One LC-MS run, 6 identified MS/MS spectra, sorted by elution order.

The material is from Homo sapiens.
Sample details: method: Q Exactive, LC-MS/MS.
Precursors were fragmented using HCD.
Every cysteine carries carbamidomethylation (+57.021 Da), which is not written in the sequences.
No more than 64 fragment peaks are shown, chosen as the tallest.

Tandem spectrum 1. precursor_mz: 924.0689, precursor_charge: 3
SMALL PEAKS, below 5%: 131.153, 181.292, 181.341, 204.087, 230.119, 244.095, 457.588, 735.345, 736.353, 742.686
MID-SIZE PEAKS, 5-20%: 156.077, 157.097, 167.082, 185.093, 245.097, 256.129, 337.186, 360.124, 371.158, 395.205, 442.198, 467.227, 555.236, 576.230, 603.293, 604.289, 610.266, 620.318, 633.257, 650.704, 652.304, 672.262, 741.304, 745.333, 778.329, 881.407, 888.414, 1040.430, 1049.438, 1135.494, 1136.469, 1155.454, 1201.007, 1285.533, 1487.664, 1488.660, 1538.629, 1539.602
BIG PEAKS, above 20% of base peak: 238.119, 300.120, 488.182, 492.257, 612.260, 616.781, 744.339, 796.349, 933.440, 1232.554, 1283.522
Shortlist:
1) SPGEGPSPSPM[Oxidation]DQPSAPSDPTDQPPAAH, secure
Fragment ions: y1 at 156.077; a2 at 157.097; b2-H2O at 167.082; b2 at 185.093; int PSA-H2O at 238.119; int DQ at 244.095; int PM[Oxidation] at 245.097; int PSA at 256.129; int PSD at 300.120; int PPAA at 337.186; int PM[Oxidation]D at 360.124; b4 at 371.158; y4 at 395.205; y9²⁺ at 467.227; int PM[Oxidation]DQ at 488.182; y5 at 492.257; y6-NH3 at 603.293; b7 at 612.260; y12²⁺ at 616.781; y6 at 620.318; y13²⁺ at 652.304; int PSPM[Oxidation]DQ at 672.262; y7 at 735.345; y15²⁺ at 744.339; b9-H2O at 778.329; b9 at 796.349; y9 at 933.440; b11 at 1040.430; y11 at 1135.494; b12 at 1155.454; y12 at 1232.554; b13 at 1283.522; y15 at 1487.664; y15 M+1 at 1488.660; b16 at 1538.629

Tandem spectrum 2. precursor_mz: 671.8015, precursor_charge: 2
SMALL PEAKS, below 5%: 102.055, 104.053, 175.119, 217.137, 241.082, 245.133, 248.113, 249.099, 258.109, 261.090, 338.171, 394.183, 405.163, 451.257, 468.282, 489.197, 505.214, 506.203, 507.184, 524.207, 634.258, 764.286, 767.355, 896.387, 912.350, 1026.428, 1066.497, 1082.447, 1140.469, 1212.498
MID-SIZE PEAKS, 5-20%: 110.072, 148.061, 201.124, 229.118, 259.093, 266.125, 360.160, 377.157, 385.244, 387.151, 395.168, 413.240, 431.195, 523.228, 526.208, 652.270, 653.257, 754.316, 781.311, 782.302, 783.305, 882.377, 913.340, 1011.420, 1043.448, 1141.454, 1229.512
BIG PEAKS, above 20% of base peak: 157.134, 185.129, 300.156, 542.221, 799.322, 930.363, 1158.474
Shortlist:
1) LADLMEQHQEE, secure
Fragment ions: imm. E at 102.055; imm. M at 104.053; imm. H at 110.072; y1 at 148.061; a2 at 157.134; b2 at 185.129; int DL-CO at 201.124; int LM-CO at 217.137; int DL at 229.118; int LM at 245.133; int EQ at 258.109; y2-H2O at 259.093; int ME at 261.090; int QH at 266.125; b3 at 300.156; int DLM at 360.160; int EQH-H2O at 377.157; a4 at 385.244; y3-H2O at 387.151; int QHQ at 394.183; int EQH at 395.168; y3 at 405.163; b4 at 413.240; int ADLM at 431.195; int EQHQ at 523.228; y4-H2O at 524.207; int MEQH at 526.208; y4 at 542.221; y5-H2O at 652.270; y5-NH3 at 653.257; y6-H2O at 781.311; y6-NH3 at 782.302; y6 at 799.322; y7-H2O at 912.350; y7-NH3 at 913.340; y7 at 930.363; y8-NH3 at 1026.428; y8 at 1043.448; b9 at 1066.497; y9-H2O at 1140.469; y9-NH3 at 1141.454; y9 at 1158.474; y10 at 1229.512

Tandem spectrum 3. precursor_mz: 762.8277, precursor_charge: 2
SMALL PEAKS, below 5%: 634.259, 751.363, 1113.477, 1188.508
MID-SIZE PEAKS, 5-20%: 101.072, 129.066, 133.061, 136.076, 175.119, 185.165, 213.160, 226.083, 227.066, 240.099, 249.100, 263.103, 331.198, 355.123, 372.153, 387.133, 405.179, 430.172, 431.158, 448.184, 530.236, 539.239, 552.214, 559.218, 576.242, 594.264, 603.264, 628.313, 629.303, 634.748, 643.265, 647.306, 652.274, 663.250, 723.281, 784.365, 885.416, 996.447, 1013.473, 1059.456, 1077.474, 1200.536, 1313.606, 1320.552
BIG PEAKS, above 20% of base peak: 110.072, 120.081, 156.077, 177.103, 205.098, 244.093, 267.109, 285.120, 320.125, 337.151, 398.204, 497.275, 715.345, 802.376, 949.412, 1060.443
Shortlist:
1) GFDQQM[Oxidation]SSMVIEH, secure
Fragment ions: imm. Q at 101.072; imm. H at 110.072; imm. F at 120.081; y1 at 156.077; a2 at 177.103; int VI-CO at 185.165; b2 at 205.098; int VI at 213.160; int DQ at 244.093; int FD at 263.103; y2-H2O at 267.109; y2 at 285.120; b3 at 320.125; int DQQ at 372.153; y3 at 398.204; int SSMV at 405.179; b4-H2O at 430.172; b4-NH3 at 431.158; b4 at 448.184; y4 at 497.275; y9-H2O²⁺ at 530.236; y9²⁺ at 539.239; b5-NH3 at 559.218; b5 at 576.242; y10-H2O²⁺ at 594.264; y10²⁺ at 603.264; y5 at 628.313; y11-NH3²⁺ at 652.274; y6 at 715.345; b6 at 723.281; y7-H2O at 784.365; y7 at 802.376; y8-CH4SO at 885.416; y8 at 949.412; y9-CH4SO at 1013.473; y9-H2O at 1059.456; y9-NH3 at 1060.443; y9 at 1077.474; y10-NH3 at 1188.508; y11 at 1320.552

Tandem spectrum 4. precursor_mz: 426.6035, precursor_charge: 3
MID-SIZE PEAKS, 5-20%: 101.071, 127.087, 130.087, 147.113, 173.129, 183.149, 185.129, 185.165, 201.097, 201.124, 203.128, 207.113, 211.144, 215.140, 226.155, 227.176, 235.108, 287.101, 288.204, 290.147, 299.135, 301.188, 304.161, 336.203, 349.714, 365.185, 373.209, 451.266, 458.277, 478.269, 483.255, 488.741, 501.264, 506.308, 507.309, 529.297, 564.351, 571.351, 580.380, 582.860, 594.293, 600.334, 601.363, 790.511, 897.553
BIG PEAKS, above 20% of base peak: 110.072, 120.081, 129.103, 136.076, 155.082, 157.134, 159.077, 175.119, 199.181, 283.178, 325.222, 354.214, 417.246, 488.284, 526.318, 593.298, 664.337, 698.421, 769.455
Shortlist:
1) LIGPKAPLALER, secure
Fragment ions: int GP-CO at 127.087; int GP at 155.082; int LA-CO at 157.134; y1 at 175.119; int PL-CO at 183.149; int LA at 185.129; a2 at 199.181; int PL at 211.144; int PK at 226.155; b2 at 227.176; int GPK at 283.178; y5²⁺ at 301.188; y2 at 304.161; y6²⁺ at 349.714; int GPKA at 354.214; y3 at 417.246; y4 at 488.284; y10²⁺ at 526.318; b6 at 580.380; y11²⁺ at 582.860; y5 at 601.363; y6 at 698.421; y7 at 769.455; y8 at 897.553

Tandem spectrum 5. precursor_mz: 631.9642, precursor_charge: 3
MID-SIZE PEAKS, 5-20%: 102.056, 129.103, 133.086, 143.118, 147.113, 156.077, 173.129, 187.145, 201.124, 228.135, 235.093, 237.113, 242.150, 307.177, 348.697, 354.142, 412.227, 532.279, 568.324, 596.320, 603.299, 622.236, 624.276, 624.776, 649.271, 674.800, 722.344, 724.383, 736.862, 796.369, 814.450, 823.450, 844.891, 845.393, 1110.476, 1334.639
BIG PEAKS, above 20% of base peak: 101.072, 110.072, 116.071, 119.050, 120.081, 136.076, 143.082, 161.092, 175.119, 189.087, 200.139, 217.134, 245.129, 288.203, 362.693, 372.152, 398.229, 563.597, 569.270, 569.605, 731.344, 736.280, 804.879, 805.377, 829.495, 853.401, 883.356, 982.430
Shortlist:
1) TSPFLTHQVFNSYHSE, secure
Fragment ions: imm. Q at 101.072; imm. E at 102.056; imm. H at 110.072; imm. F at 120.081; imm. Y at 136.076; a2 at 161.092; b2 at 189.087; int QV-CO at 200.139; int PF-CO at 217.134; int QV at 228.135; y2 at 235.093; int PF at 245.129; y3-H2O at 354.142; y3 at 372.152; y14³⁺ at 569.270; y14³⁺ M+1 at 569.605; int PFLTH at 596.320; y10²⁺ at 624.276; y10²⁺ M+1 at 624.776; y11²⁺ at 674.800; y12-H2O²⁺ at 722.344; int PFLTHQ at 724.383; y12²⁺ at 731.344; y6 at 736.280; y13-NH3²⁺ at 796.369; y13²⁺ at 804.879; y13²⁺ M+1 at 805.377; y14-NH3²⁺ at 844.891; y14-NH3²⁺ M+1 at 845.393; y14²⁺ at 853.401; y7 at 883.356; y8 at 982.430; y9 at 1110.476

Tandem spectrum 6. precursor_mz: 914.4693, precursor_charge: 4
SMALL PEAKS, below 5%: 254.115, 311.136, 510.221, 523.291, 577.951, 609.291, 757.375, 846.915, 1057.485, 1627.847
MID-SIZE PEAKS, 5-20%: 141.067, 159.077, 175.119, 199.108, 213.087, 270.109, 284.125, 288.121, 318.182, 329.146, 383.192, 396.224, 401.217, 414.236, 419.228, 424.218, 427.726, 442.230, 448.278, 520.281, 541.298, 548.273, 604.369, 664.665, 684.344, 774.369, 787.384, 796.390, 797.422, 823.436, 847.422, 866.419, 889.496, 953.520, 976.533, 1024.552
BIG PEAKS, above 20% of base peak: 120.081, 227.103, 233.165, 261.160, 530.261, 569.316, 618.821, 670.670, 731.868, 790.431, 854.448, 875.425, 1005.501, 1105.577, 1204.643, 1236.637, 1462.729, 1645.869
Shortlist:
1) SKRFQLVDSRSQGRFLGTEPEPDAVGLDSGHIR, probable
Fragment ions: imm. F at 120.081; int GT-H2O at 141.067; int GT at 159.077; y1 at 175.119; b2-NH3 at 199.108; int PD at 213.087; int EP at 227.103; int FL-CO at 233.165; int FL at 261.160; int GTE-H2O at 270.109; int PDA at 284.125; int GTE at 288.121; int FLG at 318.182; int PDAV at 383.192; int FLGT at 419.228; y8²⁺ at 427.726; int PEPDA at 510.221; y5 at 569.316; int PEPDAV at 609.291; y12²⁺ at 618.821; y19³⁺ at 670.670; y6 at 684.344; y14²⁺ at 731.868; y15-H2O²⁺ at 787.384; y15²⁺ at 796.390; y7 at 797.422; y16²⁺ at 846.915; y16²⁺ M+1 at 847.422; y8 at 854.448; y17-H2O²⁺ at 866.419; y17²⁺ at 875.425; y9 at 953.520; y19²⁺ at 1005.501; y10 at 1024.552; y12 at 1236.637; y14 at 1462.729